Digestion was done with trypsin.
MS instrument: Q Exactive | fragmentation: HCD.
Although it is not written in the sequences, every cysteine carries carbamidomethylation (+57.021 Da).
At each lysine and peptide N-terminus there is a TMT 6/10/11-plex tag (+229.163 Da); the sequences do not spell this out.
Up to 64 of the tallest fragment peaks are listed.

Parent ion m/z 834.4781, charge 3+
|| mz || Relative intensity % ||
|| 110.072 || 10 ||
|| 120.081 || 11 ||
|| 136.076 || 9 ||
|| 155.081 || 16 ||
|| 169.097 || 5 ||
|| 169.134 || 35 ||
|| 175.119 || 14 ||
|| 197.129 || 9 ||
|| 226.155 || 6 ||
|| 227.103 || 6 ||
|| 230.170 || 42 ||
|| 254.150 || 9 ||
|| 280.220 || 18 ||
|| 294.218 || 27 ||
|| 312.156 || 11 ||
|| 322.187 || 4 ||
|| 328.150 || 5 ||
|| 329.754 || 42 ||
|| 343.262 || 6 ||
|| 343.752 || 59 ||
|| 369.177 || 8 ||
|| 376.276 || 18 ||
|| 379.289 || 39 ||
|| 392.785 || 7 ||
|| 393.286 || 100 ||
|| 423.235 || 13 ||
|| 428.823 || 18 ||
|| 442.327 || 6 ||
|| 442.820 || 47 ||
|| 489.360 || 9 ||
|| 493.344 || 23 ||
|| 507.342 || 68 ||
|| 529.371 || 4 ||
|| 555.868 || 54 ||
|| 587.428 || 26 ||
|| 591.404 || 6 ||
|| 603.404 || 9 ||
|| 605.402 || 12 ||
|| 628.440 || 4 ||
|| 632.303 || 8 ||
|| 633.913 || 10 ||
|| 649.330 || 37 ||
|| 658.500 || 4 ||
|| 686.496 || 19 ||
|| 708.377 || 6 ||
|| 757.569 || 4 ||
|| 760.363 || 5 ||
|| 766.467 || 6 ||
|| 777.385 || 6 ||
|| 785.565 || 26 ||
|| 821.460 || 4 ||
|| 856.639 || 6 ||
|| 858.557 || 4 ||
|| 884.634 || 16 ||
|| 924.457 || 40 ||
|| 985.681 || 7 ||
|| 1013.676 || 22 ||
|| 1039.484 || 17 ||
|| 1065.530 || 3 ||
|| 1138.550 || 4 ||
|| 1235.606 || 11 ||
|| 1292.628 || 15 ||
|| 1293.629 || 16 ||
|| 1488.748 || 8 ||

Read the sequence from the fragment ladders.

For the precursor at m/z 834.4781 in charge state 3+, the neutral mass is 2500.412 Da.

y ions in order from the C-terminus, measured from water plus a proton (19.018):
y1 175.119: +156.101 = R
y2 322.187: +147.068 = F
y3 423.235: +101.048 = T
y5 649.330: +226.095 = a gap that could be E + P
y6 777.385: +128.055 = Q
y7 924.457: +147.072 = F
y8 1039.484: +115.027 = D
y9 1138.550: +99.066 = V
y10 1235.606: +97.056 = P
y11 1292.628: +57.022 = G
y13 1488.748: +196.120 = a gap that could be P + V
From the last y ion to the whole peptide (MH+): 1012.67 = a gap that this step does not resolve

b series, reading in from the N-terminus, initial value a proton (1.007):
b1 587.428: +586.421 = K(+229.16) with the terminal +229.16
b2 686.496: +99.068 = V
b3 785.565: +99.069 = V
b4 884.634: +99.069 = V
b5 1013.676: +129.042 = E

These singly charged ions give only part of the sequence: KVVVE[gap 196.120]GPVDFQ[gap 226.095]TFR.

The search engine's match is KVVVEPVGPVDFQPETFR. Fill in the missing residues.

The gap of 196.120 is PV, calculated 196.121.
The gap of 226.095 is PE, calculated 226.095.
The whole peptide comes to 2500.410 Da, against 2500.412 measured.

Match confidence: near certain
Fragment annotation:
120.081	immonium F
155.081	internal GP
169.134	internal PV-CO
175.119	y1
197.129	internal PV
227.103	internal EP
230.170	intact tag
254.150	internal PVG
294.218	b1(2+)
312.156	internal PVD
322.187	y2
328.150	internal PET
343.752	b2(2+)
369.177	internal GPVD
393.286	b3(2+)
423.235	y3
442.820	b4(2+)
507.342	b5(2+)
555.868	b6(2+)
587.428	b1
605.402	b7(2+)
632.303	y5-NH3
633.913	b8(2+)
649.330	y5
658.500	a2
686.496	b2
757.569	a3
760.363	y6-NH3
777.385	y6
785.565	b3
856.639	a4
884.634	b4
924.457	y7
985.681	a5
1013.676	b5
1039.484	y8
1138.550	y9
1235.606	y10
1292.628	y11
1293.629	y11 13C
1488.748	y13